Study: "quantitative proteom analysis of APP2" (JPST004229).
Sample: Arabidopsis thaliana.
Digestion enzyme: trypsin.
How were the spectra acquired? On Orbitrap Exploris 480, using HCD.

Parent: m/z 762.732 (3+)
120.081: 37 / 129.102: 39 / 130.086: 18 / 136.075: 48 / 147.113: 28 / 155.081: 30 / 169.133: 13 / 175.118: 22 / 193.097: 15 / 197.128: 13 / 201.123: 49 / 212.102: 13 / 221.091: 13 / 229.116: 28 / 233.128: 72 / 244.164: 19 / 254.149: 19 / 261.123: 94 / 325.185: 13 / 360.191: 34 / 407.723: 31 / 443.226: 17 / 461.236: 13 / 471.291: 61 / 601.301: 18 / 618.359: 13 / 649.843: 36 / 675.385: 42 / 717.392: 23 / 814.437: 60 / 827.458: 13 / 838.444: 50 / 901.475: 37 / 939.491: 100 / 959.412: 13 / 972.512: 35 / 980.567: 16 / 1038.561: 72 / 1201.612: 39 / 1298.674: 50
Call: VPDVEKPSFMAIASPPSLASSR 90%
Mods: none | Elemental formula: C101H164N26O32S | Backbone bonds with an ion: 7 of 21 | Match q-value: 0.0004 | Precursor neutral mass: 2285.174 Da
Assignments: 175.118 y1 +R, 717.392 y7, 814.437 y8 +P, 407.723 y8 2+, 901.475 y9 +S, 972.512 y10 +A, 197.128 b2 +VP, 1201.612 b11, 601.301 b11 2+, 169.133 a2, 120.081 F immonium